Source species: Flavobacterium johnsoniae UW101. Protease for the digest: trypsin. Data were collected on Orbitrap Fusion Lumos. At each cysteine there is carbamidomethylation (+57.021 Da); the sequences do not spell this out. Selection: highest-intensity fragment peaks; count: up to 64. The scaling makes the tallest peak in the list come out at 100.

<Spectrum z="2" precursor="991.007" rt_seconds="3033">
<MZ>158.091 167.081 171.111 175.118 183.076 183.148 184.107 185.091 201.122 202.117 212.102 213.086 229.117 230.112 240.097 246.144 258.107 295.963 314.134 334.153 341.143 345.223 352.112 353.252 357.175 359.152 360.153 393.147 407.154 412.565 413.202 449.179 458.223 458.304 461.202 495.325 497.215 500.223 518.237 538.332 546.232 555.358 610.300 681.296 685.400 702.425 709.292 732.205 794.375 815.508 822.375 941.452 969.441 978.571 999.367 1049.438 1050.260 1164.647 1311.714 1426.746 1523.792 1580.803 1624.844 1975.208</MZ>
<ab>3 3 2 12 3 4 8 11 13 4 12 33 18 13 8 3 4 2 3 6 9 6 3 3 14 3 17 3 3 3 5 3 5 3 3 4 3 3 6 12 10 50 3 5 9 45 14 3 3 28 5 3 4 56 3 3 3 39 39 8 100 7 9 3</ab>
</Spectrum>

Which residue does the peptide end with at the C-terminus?
Arginine, R.

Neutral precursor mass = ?
1979.999 Da, the result of (m/z minus 1.00728) times 2.

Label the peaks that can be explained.
y1 (175.118), y3 (345.223), y4 (458.304), y5 (555.358), y6 (702.425), y7 (815.508), y8 (978.571), y9 (1164.647), y10 (1311.714), y11 (1426.746), y12 (1523.792), y13 (1624.844), b2 (229.117), b3 (357.175), b4 (458.223), y1-NH3 (158.091), y5-NH3 (538.332), y6-NH3 (685.400), a2 (201.122), internal IG (171.111), internal PD-CO (185.091), internal QT-CO (202.117), internal QT-H2O (212.102), internal PD (213.086), internal QT (230.112), internal EQ-H2O (240.097), internal EQ (258.107), internal TPD (314.134), internal FW (334.153), internal EQT-H2O (341.143), internal EQT (359.152), internal PDF (360.153), internal DFW (449.179), internal TPDF (461.202), internal FWY (497.215), internal PDFW (546.232), internal FWYI (610.300), internal PDFWY (709.292), internal PDFWYI (822.375)

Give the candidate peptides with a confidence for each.
VEQTPDFWYIFPIGLR
Conf.: 99%
Alternative assignments: nothing close

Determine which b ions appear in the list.
b2, b3 and b4.